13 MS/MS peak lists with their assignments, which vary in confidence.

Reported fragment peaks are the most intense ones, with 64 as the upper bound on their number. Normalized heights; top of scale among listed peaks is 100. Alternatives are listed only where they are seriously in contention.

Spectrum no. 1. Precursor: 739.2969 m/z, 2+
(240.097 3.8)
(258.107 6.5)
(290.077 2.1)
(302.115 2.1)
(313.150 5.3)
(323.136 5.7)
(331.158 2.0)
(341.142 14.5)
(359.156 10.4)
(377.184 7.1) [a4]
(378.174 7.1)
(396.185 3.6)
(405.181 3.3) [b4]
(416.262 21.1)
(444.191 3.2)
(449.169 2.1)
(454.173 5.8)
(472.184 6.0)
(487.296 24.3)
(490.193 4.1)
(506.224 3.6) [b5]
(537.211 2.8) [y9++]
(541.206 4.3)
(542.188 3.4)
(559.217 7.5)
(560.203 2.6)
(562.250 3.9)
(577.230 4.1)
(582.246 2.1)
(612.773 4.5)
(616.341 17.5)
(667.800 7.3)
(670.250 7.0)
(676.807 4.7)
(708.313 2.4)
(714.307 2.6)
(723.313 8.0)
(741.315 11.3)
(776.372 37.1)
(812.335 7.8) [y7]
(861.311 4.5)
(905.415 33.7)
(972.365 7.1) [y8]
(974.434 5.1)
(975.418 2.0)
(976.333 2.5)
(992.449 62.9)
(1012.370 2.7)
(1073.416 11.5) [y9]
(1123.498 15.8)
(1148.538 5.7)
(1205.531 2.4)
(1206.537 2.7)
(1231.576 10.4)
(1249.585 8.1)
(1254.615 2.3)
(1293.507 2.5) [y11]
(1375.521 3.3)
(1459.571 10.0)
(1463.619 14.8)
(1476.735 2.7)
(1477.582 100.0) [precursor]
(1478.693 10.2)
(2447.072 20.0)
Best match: PSGYTC[Carbamidomethyl]AC[Carbamidomethyl]DSGFR
Confidence in the match: likely

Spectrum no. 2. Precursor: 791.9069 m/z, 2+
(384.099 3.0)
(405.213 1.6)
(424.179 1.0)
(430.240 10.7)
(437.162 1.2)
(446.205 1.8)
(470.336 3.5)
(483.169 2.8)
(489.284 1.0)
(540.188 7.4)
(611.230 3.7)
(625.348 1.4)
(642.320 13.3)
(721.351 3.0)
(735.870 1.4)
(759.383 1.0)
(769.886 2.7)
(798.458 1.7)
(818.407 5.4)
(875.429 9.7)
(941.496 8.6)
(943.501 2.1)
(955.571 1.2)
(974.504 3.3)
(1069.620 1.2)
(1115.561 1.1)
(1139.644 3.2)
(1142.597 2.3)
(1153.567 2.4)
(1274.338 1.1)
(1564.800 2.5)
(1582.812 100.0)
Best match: unknown

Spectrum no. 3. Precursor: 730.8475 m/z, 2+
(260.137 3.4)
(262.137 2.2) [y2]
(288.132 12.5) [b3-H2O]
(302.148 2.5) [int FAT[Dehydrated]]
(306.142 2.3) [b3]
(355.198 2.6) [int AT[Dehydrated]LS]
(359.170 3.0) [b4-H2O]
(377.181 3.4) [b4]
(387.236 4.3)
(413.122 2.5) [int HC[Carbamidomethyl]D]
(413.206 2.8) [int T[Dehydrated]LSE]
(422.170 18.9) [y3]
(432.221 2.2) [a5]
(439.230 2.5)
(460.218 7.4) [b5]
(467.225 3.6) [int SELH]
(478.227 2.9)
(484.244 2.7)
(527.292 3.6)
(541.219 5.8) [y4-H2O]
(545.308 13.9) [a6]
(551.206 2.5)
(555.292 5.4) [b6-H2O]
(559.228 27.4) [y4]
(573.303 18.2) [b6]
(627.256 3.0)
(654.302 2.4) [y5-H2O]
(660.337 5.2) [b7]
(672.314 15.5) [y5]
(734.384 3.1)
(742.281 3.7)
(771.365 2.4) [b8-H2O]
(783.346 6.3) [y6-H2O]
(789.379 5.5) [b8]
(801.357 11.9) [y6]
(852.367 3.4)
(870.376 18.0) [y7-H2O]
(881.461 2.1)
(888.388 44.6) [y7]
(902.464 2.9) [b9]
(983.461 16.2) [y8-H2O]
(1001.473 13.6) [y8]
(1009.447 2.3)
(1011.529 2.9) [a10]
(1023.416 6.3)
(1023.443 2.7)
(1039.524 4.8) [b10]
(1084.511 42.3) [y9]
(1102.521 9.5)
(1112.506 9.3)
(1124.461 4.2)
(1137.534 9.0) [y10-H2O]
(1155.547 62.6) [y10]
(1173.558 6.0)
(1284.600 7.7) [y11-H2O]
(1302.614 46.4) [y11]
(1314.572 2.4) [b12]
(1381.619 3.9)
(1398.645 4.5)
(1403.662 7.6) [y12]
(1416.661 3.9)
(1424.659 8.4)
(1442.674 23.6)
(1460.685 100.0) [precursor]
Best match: GTFAT[Dehydrated]LSELHC[Carbamidomethyl]DK
Confidence in the match: likely

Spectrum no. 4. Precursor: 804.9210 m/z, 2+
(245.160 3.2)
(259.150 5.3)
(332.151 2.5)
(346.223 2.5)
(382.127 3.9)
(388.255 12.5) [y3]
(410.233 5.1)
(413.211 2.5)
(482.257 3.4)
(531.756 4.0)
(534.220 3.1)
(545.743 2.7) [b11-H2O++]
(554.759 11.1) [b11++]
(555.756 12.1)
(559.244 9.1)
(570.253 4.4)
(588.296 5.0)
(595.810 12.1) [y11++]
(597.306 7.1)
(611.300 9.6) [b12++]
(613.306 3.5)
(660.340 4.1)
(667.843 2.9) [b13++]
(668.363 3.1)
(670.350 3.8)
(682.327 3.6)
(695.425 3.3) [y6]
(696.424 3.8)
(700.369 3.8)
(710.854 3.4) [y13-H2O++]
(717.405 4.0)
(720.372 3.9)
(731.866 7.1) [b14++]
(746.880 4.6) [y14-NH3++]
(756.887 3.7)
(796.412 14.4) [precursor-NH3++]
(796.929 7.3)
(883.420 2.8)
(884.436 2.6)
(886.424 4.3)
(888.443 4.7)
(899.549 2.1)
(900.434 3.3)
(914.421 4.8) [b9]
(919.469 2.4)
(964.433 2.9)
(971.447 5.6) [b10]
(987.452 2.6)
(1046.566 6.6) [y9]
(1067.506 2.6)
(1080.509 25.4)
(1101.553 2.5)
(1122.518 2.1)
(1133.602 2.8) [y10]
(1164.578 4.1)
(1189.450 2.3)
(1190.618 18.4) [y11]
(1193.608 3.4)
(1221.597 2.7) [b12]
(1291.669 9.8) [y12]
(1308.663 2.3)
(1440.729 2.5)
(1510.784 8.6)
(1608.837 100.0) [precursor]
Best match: VAFTGSTEVGHLIQK with a sodium ion in place of a proton (+21.982 Da) (unlocalised)
Confidence in the match: probable
Source protein: Aldehyde dehydrogenase X, mitochondrial (ALDH1B1, P30837); Protein positions: 258-272

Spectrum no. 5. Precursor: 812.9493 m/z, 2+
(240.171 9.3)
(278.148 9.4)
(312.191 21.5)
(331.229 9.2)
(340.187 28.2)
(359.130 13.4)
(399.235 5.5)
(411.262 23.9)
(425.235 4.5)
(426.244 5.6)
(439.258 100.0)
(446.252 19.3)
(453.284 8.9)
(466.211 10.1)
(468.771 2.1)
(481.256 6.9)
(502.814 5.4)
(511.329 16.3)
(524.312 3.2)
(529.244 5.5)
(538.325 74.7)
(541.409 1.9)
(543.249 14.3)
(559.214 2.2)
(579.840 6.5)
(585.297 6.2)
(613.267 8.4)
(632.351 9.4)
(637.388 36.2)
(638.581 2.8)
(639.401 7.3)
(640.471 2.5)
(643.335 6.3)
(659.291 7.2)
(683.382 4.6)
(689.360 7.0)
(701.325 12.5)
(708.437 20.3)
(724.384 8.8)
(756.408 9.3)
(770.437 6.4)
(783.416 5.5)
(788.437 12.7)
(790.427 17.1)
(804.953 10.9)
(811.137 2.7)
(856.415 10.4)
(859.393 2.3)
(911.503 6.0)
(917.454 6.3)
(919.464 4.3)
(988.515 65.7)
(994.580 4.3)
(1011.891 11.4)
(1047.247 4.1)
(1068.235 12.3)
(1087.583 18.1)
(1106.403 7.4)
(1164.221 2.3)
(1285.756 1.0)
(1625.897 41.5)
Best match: not identified

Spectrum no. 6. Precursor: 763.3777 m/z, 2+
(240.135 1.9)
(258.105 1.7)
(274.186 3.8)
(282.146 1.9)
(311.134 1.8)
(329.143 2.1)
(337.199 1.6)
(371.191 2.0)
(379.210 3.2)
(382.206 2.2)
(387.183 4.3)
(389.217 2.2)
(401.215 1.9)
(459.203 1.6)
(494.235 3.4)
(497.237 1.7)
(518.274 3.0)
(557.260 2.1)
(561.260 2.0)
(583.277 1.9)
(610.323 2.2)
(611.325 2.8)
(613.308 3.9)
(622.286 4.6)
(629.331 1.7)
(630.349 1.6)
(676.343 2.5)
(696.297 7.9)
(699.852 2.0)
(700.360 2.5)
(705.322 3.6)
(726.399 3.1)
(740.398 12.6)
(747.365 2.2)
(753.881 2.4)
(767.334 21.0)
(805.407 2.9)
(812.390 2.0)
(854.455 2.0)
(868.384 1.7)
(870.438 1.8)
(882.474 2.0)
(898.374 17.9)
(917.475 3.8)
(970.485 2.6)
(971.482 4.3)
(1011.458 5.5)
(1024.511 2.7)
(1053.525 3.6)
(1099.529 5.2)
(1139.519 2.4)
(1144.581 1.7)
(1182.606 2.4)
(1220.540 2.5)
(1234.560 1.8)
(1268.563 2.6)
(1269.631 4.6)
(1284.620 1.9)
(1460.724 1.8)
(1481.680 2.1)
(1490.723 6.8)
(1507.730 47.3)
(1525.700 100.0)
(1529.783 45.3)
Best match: no reliable match

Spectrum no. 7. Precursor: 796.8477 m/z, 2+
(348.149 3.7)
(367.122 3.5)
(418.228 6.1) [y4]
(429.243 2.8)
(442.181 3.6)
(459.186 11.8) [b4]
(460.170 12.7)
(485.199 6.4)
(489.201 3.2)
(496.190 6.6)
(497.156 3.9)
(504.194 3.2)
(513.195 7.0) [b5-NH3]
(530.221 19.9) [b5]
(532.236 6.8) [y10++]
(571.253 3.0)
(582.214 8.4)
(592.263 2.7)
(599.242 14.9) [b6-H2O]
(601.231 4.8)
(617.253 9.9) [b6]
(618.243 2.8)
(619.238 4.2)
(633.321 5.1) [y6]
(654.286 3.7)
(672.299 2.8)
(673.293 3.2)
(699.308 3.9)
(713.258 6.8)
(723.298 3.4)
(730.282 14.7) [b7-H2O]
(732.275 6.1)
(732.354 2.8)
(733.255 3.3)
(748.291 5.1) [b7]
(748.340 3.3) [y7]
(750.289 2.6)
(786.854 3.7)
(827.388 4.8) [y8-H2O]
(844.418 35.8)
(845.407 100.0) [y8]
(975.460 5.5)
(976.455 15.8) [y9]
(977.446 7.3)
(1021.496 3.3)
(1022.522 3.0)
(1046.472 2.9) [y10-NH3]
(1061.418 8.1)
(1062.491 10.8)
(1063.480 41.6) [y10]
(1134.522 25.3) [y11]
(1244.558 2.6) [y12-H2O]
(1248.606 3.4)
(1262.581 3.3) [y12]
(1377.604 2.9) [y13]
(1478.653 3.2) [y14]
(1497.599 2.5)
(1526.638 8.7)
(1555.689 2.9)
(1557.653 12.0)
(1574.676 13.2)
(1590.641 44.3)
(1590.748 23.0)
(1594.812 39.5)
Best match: NTDQASMPDNTAAQ[Deamidated]K
Confidence in the match: likely
Could also be: NTDQASMPDN[Deamidated]TAAQK (unlikely)
Positional isomers that this scan does not fully resolve.

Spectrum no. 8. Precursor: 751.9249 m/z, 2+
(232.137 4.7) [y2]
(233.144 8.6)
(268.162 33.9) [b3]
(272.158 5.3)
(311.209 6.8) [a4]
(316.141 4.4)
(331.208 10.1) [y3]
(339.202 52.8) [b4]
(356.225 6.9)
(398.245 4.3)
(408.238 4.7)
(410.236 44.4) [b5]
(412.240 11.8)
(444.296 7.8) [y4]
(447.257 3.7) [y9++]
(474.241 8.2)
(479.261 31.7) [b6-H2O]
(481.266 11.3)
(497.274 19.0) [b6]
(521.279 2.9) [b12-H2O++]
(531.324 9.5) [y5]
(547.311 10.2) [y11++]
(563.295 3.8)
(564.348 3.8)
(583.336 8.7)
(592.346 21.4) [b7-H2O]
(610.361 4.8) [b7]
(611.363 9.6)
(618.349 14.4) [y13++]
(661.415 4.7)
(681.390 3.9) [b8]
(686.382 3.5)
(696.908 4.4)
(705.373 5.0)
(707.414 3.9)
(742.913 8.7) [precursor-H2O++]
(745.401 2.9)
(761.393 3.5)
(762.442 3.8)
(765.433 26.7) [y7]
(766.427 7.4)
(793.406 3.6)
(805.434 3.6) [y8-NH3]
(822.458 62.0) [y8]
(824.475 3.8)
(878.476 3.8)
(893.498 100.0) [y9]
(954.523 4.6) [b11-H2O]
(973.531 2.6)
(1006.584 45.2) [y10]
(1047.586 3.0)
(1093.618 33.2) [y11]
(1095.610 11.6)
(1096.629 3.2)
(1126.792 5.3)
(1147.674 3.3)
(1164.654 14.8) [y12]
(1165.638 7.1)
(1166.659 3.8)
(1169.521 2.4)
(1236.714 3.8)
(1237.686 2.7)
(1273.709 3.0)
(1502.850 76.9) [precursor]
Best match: [Delta:H(2)C(2)]-AGLAASLAGPHSIVGR
Confidence in the match: probable
Bonds covered: 11 of 15; Source protein: Extracellular superoxide dismutase [Cu-Zn] (SOD3, P08294); Protein positions: 161-176; Order not shown by the fragments: A1-L3, P10-H11, G15-R16

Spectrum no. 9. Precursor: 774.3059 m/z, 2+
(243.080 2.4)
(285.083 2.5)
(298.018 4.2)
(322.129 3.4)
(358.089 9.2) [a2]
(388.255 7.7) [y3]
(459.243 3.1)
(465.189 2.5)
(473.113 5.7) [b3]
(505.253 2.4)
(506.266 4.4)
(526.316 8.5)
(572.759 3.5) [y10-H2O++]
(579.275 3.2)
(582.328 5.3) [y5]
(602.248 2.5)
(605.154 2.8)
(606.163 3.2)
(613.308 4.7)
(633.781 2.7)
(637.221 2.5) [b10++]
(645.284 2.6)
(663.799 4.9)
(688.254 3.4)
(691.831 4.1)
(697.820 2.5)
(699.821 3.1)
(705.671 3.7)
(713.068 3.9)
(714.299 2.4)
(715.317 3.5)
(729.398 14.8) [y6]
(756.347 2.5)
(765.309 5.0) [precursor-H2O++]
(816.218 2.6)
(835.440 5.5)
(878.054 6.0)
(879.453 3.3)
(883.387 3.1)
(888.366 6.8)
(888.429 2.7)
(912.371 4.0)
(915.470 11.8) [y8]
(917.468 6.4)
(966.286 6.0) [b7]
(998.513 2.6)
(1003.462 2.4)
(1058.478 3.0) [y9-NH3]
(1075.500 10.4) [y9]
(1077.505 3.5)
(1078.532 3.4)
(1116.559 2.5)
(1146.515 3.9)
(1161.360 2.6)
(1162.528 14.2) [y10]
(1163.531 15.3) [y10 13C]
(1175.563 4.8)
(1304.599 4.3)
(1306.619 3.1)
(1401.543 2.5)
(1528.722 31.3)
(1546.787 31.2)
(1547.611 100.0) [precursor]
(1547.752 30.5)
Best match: C[Cysteinyl]YSC[Carbamidomethyl]GEFGHIQK
Confidence in the match: probable
Chemical formula: C64H94N18O21S3; Bonds covered: 7 of 11; Source protein: CCHC-type zinc finger nucleic acid binding protein (CNBP, P62633); Protein positions: 119-130; Order not shown by the fragments: C1-Y2, G5-E6, G8-H9, Q11-K12

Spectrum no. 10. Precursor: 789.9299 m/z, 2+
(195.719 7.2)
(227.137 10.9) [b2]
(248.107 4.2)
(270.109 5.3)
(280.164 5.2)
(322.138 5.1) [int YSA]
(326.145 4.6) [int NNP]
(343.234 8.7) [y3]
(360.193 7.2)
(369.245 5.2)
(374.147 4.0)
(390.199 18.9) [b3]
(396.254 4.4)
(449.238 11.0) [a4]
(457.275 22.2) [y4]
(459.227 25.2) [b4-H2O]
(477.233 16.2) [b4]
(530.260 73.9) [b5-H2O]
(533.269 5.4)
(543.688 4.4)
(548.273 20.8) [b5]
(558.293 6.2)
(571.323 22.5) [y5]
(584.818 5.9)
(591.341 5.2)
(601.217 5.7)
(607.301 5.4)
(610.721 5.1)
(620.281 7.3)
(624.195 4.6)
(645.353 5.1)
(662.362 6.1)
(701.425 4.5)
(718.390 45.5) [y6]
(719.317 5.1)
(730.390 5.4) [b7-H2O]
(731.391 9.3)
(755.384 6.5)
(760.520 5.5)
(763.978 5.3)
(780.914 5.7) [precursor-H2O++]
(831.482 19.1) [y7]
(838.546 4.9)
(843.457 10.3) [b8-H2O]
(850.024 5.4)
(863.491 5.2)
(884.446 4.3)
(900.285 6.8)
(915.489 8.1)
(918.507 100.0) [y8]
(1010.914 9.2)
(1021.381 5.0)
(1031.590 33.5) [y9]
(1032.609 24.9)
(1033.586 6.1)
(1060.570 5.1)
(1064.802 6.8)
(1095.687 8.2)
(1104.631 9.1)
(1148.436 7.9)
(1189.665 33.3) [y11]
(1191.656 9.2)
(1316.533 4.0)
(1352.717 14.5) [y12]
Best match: [Delta:H(2)C(2)]-SLYSAISLFNNPVK
Confidence in the match: probable
Bonds covered: 10 of 13; Source protein: Asporin (ASPN, Q9BXN1); Protein positions: 342-355; Order not shown by the fragments: S1-L2, P12-K14

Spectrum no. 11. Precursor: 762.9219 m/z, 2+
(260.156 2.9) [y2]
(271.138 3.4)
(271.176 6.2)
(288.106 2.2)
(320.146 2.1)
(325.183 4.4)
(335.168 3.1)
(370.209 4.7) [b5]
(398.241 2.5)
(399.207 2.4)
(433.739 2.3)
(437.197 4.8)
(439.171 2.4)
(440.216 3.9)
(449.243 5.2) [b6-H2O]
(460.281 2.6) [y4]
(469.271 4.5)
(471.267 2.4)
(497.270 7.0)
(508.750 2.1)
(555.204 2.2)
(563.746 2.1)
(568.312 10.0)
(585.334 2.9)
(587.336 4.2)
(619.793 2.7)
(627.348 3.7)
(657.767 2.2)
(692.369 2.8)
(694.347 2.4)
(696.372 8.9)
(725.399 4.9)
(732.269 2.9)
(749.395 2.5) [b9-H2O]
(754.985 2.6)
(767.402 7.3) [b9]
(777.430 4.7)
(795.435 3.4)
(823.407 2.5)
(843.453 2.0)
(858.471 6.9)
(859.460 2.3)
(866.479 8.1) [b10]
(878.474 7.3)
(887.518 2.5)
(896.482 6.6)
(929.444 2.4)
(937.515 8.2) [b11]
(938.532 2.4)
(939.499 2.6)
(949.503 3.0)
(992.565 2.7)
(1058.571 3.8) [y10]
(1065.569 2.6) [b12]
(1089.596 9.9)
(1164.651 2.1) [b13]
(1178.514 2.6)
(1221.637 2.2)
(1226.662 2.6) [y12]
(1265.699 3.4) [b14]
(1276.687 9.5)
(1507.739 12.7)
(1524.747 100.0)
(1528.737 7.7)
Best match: AGVAAPATQVAQVTLQ
Confidence in the match: confident
Chemical formula: C66H113N19O22; Bonds covered: 9 of 15; Source protein: Plectin (PLEC, Q15149); Protein positions: 631-646; Order not shown by the fragments: A1-A4, A7-Q9, L15-Q16

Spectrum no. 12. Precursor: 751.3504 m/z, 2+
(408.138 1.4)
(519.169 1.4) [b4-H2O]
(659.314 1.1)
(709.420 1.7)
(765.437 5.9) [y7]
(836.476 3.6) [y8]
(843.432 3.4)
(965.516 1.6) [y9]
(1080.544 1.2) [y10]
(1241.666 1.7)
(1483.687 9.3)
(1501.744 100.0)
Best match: Q[Deamidated]EYDEAGPSIVHR
Confidence in the match: likely

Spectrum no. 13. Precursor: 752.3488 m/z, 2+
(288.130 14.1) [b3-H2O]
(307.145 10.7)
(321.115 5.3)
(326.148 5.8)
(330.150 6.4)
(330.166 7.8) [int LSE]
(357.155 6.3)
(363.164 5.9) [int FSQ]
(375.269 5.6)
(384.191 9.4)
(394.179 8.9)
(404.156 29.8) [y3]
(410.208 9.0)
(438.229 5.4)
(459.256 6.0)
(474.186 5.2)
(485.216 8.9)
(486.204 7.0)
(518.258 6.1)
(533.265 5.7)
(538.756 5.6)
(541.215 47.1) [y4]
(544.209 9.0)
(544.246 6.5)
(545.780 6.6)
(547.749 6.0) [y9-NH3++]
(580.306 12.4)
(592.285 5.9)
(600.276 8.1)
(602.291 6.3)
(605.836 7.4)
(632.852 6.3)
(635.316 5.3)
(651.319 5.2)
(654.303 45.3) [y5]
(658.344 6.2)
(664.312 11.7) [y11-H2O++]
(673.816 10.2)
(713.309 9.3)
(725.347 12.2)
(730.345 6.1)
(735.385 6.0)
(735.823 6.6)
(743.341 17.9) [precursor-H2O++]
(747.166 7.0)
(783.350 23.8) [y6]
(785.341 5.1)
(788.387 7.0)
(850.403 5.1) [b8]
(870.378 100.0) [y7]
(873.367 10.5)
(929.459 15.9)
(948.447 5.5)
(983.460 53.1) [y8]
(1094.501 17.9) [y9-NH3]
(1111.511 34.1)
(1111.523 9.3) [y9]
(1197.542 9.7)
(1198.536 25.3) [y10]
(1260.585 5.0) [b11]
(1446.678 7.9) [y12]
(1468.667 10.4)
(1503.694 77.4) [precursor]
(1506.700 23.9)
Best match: GTFSQLSELHC[Carbamidomethyl]D[Dehydrated]K
Confidence in the match: likely

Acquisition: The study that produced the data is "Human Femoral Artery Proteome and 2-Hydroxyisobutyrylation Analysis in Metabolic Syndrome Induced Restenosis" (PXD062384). Material from Homo sapiens was analysed. Digested with trypsin. Acquired on timsTOF Pro. Multiply charged fragments may be listed at their singly charged m/z, since the data were charge-deconvoluted.